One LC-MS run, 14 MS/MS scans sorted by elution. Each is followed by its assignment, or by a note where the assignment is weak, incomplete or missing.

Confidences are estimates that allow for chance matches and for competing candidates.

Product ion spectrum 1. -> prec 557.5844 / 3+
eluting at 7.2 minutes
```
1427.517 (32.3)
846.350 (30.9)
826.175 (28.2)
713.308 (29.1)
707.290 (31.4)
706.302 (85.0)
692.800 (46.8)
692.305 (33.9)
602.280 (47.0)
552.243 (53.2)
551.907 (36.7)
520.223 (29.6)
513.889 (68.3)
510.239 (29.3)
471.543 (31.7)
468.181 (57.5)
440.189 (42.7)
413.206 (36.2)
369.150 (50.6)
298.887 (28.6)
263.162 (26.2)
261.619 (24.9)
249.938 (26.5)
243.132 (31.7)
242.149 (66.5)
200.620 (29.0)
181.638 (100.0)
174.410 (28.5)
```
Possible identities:
* GSDHAPSGHHQYHQL, 85%
Mass error: -1.9 ppm; Bonds covered: 4 of 14; Peptide ends: one end was not made by the enzyme
Marked peaks: y2-H2O 242.149 | y2-NH3 243.132 | y6^2 413.206 | a5 440.189 | b5 468.181 | y8^2 510.239 | precursor-NH3^3 551.907 | precursor-NH3^3 M+1 552.243 | y10^2 602.280 | b13^2 706.302 | b9 846.350

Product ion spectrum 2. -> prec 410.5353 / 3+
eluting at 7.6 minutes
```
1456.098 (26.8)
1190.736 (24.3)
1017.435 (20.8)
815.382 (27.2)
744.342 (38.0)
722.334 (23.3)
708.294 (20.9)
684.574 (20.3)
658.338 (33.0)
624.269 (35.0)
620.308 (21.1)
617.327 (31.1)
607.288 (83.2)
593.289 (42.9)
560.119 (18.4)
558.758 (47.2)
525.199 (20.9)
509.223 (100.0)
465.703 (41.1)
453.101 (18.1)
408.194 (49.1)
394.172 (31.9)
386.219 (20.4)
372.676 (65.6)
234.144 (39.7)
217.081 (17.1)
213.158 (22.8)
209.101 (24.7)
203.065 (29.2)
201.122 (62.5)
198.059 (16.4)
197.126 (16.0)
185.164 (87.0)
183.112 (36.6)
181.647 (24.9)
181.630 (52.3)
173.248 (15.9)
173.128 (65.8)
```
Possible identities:
* IVSDAHNVC(cam)SK, 99%
Mass error: -2.4 ppm; Bonds covered: 8 of 10; Peptide ends: one end was not made by the enzyme
Marked peaks: a2 185.164 | internal-SD 203.065 | internal-AH 209.101 | b2 213.158 | y2 234.144 | y6^2 372.676 | y3 394.172 | y7^2 408.194 | y8^2 465.703 | y9^2 509.223 | y10^2 558.758 | y5 607.288 | y6 744.342 | y7 815.382 | y9 1017.435

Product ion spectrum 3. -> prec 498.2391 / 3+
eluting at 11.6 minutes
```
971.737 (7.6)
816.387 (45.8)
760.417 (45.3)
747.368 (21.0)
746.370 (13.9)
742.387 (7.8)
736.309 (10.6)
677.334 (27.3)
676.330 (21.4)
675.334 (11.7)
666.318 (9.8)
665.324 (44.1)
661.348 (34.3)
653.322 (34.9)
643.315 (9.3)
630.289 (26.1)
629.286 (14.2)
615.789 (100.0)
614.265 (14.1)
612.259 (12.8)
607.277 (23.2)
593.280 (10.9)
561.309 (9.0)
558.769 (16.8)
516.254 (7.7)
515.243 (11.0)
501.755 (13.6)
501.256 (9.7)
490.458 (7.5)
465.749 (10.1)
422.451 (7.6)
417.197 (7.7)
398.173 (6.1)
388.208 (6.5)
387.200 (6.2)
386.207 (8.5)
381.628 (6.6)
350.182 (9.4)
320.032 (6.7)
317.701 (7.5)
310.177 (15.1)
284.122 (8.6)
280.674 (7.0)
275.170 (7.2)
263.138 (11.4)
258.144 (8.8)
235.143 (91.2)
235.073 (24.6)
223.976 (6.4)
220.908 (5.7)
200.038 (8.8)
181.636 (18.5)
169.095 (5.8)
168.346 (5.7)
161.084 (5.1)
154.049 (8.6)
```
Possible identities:
* YVNDK(cam)YSQQYK, 75%
Marked peaks: a2 235.143 | b2 263.138 | y2 310.177 | y7^2 501.256 | y8^2 558.769 | y9-NH3^2 607.277 | y9^2 615.789 | y5 653.322 | y10^2 665.324 | b5 677.334 | y6 816.387

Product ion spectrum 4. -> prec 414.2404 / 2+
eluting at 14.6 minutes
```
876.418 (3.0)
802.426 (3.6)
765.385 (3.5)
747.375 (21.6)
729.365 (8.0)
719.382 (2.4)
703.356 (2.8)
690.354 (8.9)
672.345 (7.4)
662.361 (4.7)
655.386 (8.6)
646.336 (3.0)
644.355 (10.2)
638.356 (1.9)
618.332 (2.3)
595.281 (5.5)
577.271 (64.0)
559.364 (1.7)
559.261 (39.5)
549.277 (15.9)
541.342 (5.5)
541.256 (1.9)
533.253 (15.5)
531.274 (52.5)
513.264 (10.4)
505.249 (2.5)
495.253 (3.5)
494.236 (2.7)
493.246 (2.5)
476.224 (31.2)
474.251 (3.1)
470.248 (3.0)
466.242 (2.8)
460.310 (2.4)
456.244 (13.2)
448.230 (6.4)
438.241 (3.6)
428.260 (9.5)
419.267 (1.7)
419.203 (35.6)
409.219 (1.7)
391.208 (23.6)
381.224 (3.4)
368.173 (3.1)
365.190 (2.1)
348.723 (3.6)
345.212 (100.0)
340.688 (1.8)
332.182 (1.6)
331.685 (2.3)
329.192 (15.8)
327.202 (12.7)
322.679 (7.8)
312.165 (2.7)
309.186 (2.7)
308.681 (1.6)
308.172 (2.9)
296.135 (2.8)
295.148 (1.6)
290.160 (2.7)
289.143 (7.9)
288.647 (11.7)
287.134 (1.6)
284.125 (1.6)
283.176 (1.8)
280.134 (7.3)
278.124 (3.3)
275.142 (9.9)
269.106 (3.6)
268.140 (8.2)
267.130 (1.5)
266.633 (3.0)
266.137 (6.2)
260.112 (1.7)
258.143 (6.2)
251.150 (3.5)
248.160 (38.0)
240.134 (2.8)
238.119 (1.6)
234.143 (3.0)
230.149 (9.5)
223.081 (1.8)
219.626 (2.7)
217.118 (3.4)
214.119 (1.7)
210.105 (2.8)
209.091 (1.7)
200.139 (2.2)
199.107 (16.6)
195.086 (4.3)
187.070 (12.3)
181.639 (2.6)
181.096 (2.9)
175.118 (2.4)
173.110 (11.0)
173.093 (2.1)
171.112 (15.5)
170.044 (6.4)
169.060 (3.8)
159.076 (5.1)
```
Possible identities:
* ATNLVPGR, 60%
Marked peaks: b2 173.093 | y1 175.118 | b3 287.134 | y3-NH3 312.165 | y3 329.192 | y4 428.260 | y5 541.342 | y6-NH3 638.356 | y6 655.386

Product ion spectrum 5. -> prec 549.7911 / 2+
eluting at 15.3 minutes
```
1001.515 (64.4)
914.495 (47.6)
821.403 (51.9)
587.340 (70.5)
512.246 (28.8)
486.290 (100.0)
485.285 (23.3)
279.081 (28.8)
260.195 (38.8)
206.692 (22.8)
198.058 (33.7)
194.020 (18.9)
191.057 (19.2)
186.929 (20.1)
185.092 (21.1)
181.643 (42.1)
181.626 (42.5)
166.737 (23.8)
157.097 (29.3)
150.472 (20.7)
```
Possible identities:
* PSNNVTPEIK, 99%
Mass error: -3.7 ppm; Bonds covered: 4 of 9
Marked peaks: a2 157.097 | b2 185.092 | y2 260.195 | y4 486.290 | b5 512.246 | y5 587.340 | y8 914.495

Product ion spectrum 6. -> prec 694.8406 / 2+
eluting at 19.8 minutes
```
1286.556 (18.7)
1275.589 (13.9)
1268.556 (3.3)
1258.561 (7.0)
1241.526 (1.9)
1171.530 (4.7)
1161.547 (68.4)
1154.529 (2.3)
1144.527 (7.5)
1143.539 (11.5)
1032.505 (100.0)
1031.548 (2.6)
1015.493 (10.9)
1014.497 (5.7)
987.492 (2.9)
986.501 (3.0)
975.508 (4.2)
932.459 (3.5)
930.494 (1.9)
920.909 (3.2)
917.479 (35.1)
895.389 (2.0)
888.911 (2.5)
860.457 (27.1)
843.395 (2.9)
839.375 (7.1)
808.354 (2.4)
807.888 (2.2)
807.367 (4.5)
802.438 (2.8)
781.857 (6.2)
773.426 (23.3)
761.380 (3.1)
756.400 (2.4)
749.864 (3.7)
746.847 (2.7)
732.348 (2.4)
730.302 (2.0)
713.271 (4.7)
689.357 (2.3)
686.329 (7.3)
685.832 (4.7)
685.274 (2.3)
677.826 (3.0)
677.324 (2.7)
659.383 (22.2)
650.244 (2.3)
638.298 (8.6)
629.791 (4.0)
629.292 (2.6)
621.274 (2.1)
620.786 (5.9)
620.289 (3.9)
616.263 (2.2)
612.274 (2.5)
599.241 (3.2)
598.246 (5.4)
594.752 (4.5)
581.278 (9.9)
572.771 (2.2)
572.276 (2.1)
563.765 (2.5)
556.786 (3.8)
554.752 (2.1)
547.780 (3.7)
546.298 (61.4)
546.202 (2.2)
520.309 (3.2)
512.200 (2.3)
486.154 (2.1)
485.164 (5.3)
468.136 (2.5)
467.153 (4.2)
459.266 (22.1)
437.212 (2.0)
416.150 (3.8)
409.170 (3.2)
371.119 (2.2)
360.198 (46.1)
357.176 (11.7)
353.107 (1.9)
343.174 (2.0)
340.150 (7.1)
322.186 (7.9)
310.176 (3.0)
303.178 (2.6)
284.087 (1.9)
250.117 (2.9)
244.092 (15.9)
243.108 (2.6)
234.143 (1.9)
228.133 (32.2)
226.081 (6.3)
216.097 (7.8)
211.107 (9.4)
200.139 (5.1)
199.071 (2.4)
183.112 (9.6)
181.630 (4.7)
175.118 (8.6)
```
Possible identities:
* INEN(deam)GSNLSVGQR, 99%
Mass error: -1.8 ppm; Bonds covered: 12 of 12
Marked peaks: y1 175.118 | a2 200.139 | b2-NH3 211.107 | internal-NE-CO 216.097 | internal-NE-H2O 226.081 | b2 228.133 | internal-NE 244.092 | y2 303.178 | b3-NH3 340.150 | y3-NH3 343.174 | b3 357.176 | y3 360.198 | y4 459.266 | b5-NH3 512.200 | y5 546.298 | y11-H2O^2 572.276 | y11^2 581.278 | b6-H2O 598.246 | y12-H2O^2 629.292 | y12-NH3^2 629.791 | y12^2 638.298 | y6 659.383 | precursor-H2O^2 685.832 | precursor-NH3^2 686.329 | b7-NH3 713.271 | b7 730.302 | y7-NH3 756.400 | y7 773.426 | y8 860.457 | y9 917.479 | y10-H2O 1014.497 | y10 1032.505 | y11-H2O 1143.539 | y11-NH3 1144.527 | y11 1161.547 | y12-NH3 1258.561 | y12 1275.589

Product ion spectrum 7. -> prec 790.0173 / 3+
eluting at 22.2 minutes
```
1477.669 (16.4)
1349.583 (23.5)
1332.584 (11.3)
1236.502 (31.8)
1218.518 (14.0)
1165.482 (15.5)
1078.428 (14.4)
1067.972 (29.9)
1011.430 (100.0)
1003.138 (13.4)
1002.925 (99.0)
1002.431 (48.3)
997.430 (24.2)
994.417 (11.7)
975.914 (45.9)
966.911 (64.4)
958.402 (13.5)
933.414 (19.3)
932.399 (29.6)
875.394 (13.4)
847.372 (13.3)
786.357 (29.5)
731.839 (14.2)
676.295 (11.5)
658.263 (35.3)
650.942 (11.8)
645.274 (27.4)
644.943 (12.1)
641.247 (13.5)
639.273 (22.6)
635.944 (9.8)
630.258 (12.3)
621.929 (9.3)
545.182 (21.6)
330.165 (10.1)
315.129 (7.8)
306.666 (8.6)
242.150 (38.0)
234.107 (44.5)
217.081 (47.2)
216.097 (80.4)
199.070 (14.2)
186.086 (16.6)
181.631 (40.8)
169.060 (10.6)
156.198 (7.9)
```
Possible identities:
* ANEDDLKPPSQHEAC(cam)GNSALQS, 90%
Mass error: -4.1 ppm; Bonds covered: 9 of 21; Peptide ends: one end was not made by the enzyme
Marked peaks: b2-NH3 169.060 | b2 186.086 | y2-H2O 216.097 | y2-NH3 217.081 | y2 234.107 | internal-LQ 242.150 | b3 315.129 | y3-NH3 330.165 | b5 545.182 | b6-NH3 641.247 | b6 658.263 | b7 786.357 | y16-NH3^2 847.372 | b17^2 932.399 | b18-H2O^2 966.911 | b18^2 975.914 | b19-H2O^2 1002.431 | b19-NH3^2 1002.925 | b19^2 1011.430 | b20^2 1067.972

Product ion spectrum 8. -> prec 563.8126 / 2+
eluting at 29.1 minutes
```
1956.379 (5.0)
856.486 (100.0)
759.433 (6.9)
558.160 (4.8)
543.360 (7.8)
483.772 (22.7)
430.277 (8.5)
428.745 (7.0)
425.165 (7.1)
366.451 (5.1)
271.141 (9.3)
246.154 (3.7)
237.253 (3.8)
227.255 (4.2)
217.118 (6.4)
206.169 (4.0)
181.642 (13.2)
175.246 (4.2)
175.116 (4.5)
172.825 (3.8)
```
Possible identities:
* AAQPTDILAAR, 99%
Mass error: -3.2 ppm; Bonds covered: 6 of 10; Peptide ends: one end was not made by the enzyme
Marked peaks: y1 175.116 | y2 246.154 | b3 271.141 | y8^2 428.745 | y4 430.277 | y9-H2O^2 483.772 | y5 543.360 | y7 759.433 | y8 856.486

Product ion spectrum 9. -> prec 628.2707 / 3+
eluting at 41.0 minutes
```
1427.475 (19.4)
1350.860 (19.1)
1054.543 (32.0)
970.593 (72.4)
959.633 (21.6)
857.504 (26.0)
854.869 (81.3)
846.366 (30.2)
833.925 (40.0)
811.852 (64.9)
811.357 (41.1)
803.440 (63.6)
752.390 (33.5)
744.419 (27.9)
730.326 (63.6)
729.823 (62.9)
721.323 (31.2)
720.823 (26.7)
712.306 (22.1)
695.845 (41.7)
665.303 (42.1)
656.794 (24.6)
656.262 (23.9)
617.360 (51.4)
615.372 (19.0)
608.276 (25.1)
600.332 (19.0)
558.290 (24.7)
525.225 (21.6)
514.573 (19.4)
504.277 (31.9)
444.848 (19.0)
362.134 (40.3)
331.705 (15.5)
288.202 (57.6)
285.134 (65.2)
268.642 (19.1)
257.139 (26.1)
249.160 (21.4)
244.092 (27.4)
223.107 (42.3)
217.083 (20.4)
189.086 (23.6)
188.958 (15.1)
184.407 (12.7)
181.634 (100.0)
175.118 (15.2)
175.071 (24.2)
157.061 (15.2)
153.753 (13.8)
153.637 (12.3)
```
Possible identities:
* SSSYEN(deam)C(cam)NHWLSELR, 55%
* SSSYENC(cam)N(deam)HWLSELR, 40%
Marked peaks (first sequence): b2-H2O 157.061 | b2 175.071 | y1 175.118 | b3-H2O 244.092 | y2 288.202 | y4 504.277 | y5-NH3 600.332 | y5 617.360 | y10-NH3^2 656.794 | y10^2 665.303 | y11-H2O^2 720.823 | y11-H2O^2 M+1 721.323 | y11^2 729.823 | y11^2 M+1 730.326 | y6 803.440 | y12^2 811.357 | y12^2 M+1 811.852 | y13-NH3^2 846.366 | y13^2 854.869 | y8 1054.543

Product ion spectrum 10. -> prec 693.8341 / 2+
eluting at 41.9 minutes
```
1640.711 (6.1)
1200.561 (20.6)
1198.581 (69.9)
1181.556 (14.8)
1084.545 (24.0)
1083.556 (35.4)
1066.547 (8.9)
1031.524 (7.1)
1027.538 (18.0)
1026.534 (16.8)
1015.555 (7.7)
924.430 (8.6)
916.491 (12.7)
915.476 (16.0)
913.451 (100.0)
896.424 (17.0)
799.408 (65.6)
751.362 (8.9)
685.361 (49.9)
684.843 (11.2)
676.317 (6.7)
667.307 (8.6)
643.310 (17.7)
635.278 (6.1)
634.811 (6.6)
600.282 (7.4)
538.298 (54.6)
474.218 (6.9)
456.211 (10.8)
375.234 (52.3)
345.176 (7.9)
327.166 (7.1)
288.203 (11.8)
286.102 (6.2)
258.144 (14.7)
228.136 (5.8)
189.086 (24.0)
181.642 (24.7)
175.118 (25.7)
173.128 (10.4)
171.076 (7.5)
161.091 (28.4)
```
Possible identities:
* TSN(deam)GLNNFYSIR, 98%
Mass error: -2.8 ppm; Bonds covered: 11 of 11
Marked peaks: a2 161.091 | b2-H2O 171.076 | y1 175.118 | b2 189.086 | internal-LN 228.136 | b3-H2O 286.102 | y2 288.203 | y3 375.234 | b5-H2O 456.211 | b5 474.218 | y4 538.298 | y11^2 643.310 | y5 685.361 | y6 799.408 | y7-NH3 896.424 | y7 913.451 | y8 1026.534 | y8 M+1 1027.538 | y9 1083.556 | y10-NH3 1181.556 | y10 1198.581

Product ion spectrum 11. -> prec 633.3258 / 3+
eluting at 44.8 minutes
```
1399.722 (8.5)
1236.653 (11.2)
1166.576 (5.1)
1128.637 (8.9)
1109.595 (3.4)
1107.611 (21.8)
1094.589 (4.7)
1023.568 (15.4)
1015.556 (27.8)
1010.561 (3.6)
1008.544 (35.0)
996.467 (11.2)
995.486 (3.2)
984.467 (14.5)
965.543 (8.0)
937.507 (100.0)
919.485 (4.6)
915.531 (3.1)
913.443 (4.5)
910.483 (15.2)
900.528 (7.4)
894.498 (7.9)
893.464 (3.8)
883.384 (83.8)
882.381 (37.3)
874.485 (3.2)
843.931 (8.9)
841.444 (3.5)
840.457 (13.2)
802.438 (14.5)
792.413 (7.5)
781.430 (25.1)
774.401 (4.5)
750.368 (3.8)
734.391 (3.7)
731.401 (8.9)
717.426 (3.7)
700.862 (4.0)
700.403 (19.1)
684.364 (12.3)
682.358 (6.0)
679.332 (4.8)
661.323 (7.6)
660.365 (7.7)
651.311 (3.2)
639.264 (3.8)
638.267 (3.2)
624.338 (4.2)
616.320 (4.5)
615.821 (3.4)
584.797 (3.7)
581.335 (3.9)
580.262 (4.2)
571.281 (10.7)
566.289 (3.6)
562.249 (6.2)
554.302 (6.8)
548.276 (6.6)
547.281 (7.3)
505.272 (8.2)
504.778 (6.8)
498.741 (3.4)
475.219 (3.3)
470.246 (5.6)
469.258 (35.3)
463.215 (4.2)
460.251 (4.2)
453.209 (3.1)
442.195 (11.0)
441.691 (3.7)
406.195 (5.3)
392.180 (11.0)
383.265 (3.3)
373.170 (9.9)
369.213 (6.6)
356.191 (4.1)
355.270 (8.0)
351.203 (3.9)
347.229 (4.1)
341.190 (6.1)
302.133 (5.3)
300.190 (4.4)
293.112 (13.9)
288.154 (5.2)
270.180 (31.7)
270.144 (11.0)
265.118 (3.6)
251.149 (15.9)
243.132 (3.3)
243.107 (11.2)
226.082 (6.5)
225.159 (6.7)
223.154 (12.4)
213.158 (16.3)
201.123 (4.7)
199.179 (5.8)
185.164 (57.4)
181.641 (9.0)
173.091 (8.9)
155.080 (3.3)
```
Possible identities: not identified

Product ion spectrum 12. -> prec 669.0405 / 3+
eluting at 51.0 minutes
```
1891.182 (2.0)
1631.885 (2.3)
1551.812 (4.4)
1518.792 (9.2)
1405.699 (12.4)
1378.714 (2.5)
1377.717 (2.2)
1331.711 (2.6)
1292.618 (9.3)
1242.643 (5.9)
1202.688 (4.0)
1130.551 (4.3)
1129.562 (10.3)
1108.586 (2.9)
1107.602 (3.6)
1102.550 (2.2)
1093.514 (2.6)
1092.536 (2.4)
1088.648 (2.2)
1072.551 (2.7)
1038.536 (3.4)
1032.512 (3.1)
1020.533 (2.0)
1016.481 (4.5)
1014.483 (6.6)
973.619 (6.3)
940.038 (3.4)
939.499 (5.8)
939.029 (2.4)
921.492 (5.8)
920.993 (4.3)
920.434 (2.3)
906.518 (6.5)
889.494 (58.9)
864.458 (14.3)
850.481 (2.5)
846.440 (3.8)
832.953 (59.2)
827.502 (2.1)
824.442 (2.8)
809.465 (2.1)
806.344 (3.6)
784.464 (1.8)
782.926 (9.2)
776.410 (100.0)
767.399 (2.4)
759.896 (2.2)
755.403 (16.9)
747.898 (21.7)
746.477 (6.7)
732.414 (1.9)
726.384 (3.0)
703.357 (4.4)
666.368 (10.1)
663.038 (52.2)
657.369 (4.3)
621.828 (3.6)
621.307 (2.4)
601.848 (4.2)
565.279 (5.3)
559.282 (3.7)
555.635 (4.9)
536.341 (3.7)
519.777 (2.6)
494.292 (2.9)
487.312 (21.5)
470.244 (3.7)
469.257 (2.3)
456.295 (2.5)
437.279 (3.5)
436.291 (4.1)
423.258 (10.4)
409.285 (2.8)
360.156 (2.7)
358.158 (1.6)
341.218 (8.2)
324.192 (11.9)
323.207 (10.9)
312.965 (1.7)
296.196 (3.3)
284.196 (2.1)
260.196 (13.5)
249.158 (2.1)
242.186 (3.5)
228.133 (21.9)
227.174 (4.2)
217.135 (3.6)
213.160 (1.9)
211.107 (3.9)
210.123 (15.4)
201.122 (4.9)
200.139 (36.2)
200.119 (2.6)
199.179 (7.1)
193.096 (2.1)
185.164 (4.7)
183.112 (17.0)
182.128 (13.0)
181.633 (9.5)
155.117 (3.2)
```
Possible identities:
* QVILGYENDARPILYLK, 99%
Mass error: -2.4 ppm; Bonds covered: 13 of 16
Marked peaks: internal-VI-CO 185.164 | internal-IL-CO 199.179 | a2 200.139 | b2-H2O 210.123 | b2-NH3 211.107 | internal-VI 213.160 | internal-IL 227.174 | b2 228.133 | y2-H2O 242.186 | y2 260.196 | internal-ILG 284.196 | b3-H2O 323.207 | b3-NH3 324.192 | b3 341.218 | y3 423.258 | b4-H2O 436.291 | b4-NH3 437.279 | y8^2 487.312 | b5-NH3 494.292 | y4 536.341 | y14^3 555.635 | y10^2 601.848 | precursor-H2O^3 663.038 | y11^2 666.368 | b13-H2O^2 726.384 | y6 746.477 | y12^2 747.898 | y13-H2O^2 767.399 | y13^2 776.410 | b14-H2O^2 782.926 | y14-NH3^2 824.442 | y14^2 832.953 | b15-H2O^2 864.458 | y15^2 889.494 | b16-H2O^2 920.993 | b16-NH3^2 921.492 | y16^2 939.029 | y8 973.619 | b9-H2O 1014.483 | y9 1088.648 | y10 1202.688 | y13 1551.812

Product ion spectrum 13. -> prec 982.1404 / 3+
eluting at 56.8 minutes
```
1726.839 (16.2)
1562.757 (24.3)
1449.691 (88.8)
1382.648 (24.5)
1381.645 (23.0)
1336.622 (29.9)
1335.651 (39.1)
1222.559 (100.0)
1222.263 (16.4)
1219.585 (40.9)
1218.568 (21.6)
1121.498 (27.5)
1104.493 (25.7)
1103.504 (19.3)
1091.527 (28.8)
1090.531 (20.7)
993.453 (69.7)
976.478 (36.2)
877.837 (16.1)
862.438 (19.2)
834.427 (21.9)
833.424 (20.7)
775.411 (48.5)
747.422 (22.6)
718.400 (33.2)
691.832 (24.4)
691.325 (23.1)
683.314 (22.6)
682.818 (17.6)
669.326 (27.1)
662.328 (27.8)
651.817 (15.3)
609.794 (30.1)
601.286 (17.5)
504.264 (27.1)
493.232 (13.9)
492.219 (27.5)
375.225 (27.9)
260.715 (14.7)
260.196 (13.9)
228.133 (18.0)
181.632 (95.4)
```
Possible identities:
* GYRN(deam)GLLSNNQYINLTQC(cam)DTLEDLK with an M+1 precursor, 90%
Bonds covered: 18 of 24
Marked peaks: internal-IN 228.133 | y2 260.196 | y3 375.225 | b4 492.219 | y4 504.264 | b11-NH3^2 601.286 | b11^2 609.794 | b6 662.328 | b12-NH3^2 682.818 | b12-NH3^2 M+1 683.314 | b12^2 691.325 | b12^2 M+1 691.832 | y6 718.400 | b7 775.411 | y7 833.424 | y7 M+1 834.427 | b8 862.438 | b9 976.478 | y8 993.453 | b10 1090.531 | b10 M+1 1091.527 | y9-H2O 1103.504 | y9-NH3 1104.493 | y9 1121.498 | b11 1218.568 | y10 1222.559 | y11 1335.651 | b12 1381.645 | b12 M+1 1382.648 | y12 1449.691 | y13 1562.757

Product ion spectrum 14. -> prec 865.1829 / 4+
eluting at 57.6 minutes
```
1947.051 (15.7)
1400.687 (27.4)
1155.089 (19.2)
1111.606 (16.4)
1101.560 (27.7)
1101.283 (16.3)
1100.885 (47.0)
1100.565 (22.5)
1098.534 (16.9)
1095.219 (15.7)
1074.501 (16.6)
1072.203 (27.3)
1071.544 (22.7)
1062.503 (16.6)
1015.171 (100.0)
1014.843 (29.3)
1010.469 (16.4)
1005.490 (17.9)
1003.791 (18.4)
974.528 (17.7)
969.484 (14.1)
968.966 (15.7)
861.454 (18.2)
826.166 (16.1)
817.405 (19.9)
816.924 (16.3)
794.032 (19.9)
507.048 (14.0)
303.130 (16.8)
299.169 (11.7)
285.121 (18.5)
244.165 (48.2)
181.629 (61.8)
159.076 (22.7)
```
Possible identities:
* SASGINELQLHK(cam)LDFDQETYHIGVQWFPK, 30%
Marked peaks: b2 159.076 | y2 244.165 | b4-H2O 285.121 | b4 303.130 | y13^2 816.924 | y7 861.454 | b17-NH3^2 968.966 | y8 974.528 | y16^2 1005.490 | y24^3 1014.843 | y24^3 M+1 1015.171 | y26^3 1071.544 | b27^3 1072.203 | y27^3 1100.565 | y9 1111.606

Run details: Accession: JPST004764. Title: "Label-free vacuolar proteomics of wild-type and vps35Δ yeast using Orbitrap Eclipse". The biological source of the sample is Saccharomyces cerevisiae. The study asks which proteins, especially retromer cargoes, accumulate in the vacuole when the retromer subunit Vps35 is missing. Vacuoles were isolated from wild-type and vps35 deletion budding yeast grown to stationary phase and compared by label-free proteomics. Recorded for this sample: strain: BY4741; material: isolated vacuoles; genotype: vps35 deletion; time: stationary phase. Protease for the digest: trypsin. MS instrument: Orbitrap Eclipse | fragmentation: HCD.